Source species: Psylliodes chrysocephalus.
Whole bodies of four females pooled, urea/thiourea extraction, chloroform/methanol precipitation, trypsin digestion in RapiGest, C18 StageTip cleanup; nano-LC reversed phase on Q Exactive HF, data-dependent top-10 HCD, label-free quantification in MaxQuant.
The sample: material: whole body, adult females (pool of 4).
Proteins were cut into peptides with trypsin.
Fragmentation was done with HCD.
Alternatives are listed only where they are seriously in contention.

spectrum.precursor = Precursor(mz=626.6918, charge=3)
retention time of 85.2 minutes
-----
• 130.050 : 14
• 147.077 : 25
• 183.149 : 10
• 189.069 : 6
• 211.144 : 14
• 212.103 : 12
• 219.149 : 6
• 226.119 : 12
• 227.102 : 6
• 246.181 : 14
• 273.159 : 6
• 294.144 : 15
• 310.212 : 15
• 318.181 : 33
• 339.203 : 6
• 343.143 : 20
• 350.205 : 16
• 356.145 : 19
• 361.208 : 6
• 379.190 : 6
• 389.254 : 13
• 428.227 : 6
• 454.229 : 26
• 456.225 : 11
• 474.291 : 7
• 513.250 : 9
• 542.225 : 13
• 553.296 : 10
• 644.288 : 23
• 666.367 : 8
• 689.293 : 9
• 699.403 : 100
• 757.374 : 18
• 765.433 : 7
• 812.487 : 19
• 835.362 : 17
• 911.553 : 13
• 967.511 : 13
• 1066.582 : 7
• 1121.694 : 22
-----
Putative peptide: MGIPNMLPLVIPQIDVK
Probability: 99%
PTMs: none; Explained intensity: 68%; Cleavages seen: 10 of 16; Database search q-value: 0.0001; Species: Psylliodes chrysocephalus; Measured neutral mass: 1877.054 Da; Residues the ladder does not order: M1-G2, I3-N5, P8-L9, P12-Q13, V16-K17
Peak assignments: 699.403 (y6) | 454.229 (PQID internal) | 644.288 (b6) | 1121.694 (y10) | 343.143 (PNM internal) | 812.487 (y7) | 757.374 (b7) | 350.205 (y6^2) | 310.212 (PLV internal) | 211.144 (IP internal) | 246.181 (y2) | 911.553 (y8) | 967.511 (b9) | 212.103 (PN internal) | 226.119 (PQ internal) | 456.225 (IPNM internal) | 183.149 (IP-CO internal) | 553.296 (PQIDV internal) | 513.250 (b5) | 666.367 (PNMLPL internal) | 474.291 (y4) | 1066.582 (b10) | 339.203 (IPQ internal) | 189.069 (b2) | 361.208 (y3)